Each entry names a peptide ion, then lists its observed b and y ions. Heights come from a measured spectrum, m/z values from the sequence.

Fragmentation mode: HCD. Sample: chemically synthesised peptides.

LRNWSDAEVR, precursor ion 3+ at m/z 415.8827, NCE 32
175.12 40 y(1)
237.64 3 y(4)++
270.19 16 b(2)
274.19 94 y(2)
285.66 6 b(4)++
329.18 3 b(5)++
384.24 35 b(3)
403.23 45 y(3)
474.27 86 y(4)
566.78 7 y(9)++
570.31 20 b(4)
589.29 100 y(5)
657.35 9 b(5)
676.33 24 y(6)
772.37 26 b(6)
843.41 3 b(7)

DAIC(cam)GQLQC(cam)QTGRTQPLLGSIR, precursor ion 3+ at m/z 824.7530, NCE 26
175.12 2 y(1)
187.07 13 b(2)
300.16 20 b(3)
378.24 2 y(7)++
432.26 2 y(4)
460.19 8 b(4)
517.21 2 b(5)
570.85 2 y(10)++
599.36 12 y(11)++
645.27 7 b(6)
649.88 11 y(12)++
713.91 6 y(13)++
755.48 21 y(7)
758.35 6 b(7)
793.93 28 y(14)++
857.95 45 y(15)++
859.39 2 b(15)++
883.54 2 y(8)
886.41 2 b(8)
914.50 43 y(16)++
978.53 18 y(17)++
1007.04 94 y(18)++
1087.05 100 y(19)++
1143.59 6 y(20)++

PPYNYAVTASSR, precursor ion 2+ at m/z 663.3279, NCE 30
175.12 20 y(1)
195.11 11 b(2)
349.18 6 y(3)
358.18 13 b(3)
420.22 9 y(4)
472.22 15 b(4)
521.27 40 y(5)
614.80 100 y(11)++
620.34 45 y(6)
635.28 10 b(5)
691.37 81 y(7)
706.32 13 b(6)
805.39 14 b(7)
854.44 53 y(8)
906.44 3 b(8)
968.48 91 y(9)
977.47 3 b(9)
1131.54 67 y(10)
1228.60 73 y(11)

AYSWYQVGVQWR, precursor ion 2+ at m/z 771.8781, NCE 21
175.12 8 y(1)
235.11 12 b(2)
322.14 13 b(3)
361.20 20 y(2)
489.26 39 y(3)
508.22 12 b(4)
518.27 4 y(8)++
588.33 14 y(4)
611.31 16 y(9)++
645.35 100 y(5)
654.83 32 y(10)++
671.28 13 b(5)
736.36 4 y(11)++
744.42 44 y(6)
799.34 14 b(6)
872.47 54 y(7)
898.41 31 b(7)
955.43 6 b(8)
1035.54 51 y(8)
1054.50 14 b(9)
1182.56 6 b(10)
1221.62 11 y(9)
1308.65 15 y(10)
1368.64 4 b(11)

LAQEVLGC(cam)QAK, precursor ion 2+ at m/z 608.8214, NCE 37
147.11 18 y(1)
185.13 23 b(2)
218.15 14 y(2)
313.19 21 b(3)
338.68 2 y(6)++
346.21 15 y(3)
442.23 14 b(4)
506.24 20 y(4)
541.30 1 b(5)
563.26 100 y(5)
676.34 82 y(6)
775.41 47 y(7)
904.46 31 y(8)
1032.51 5 y(9)
1103.55 7 y(10)

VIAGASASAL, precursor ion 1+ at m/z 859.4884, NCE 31
203.14 20 y(2)
213.16 78 b(2)
284.20 44 b(3)
290.17 24 y(3)
341.22 83 b(4)
412.26 100 b(5)
448.24 20 y(5)
499.29 78 b(6)
570.32 63 b(7)
647.34 20 y(8)
657.36 54 b(8)

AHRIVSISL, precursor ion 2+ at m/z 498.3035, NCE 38
110.07 6 immonium H
132.10 73 y(1)
209.10 20 b(2)
219.13 100 y(2)
239.65 9 b(4)++
289.18 21 b(5)++
332.70 44 b(6)++
365.20 44 b(3)
389.24 3 b(7)++
432.76 3 b(8)++
478.29 26 b(4)
577.36 30 b(5)
664.39 88 b(6)
777.47 29 b(7)
787.50 11 y(7)
864.51 12 b(8)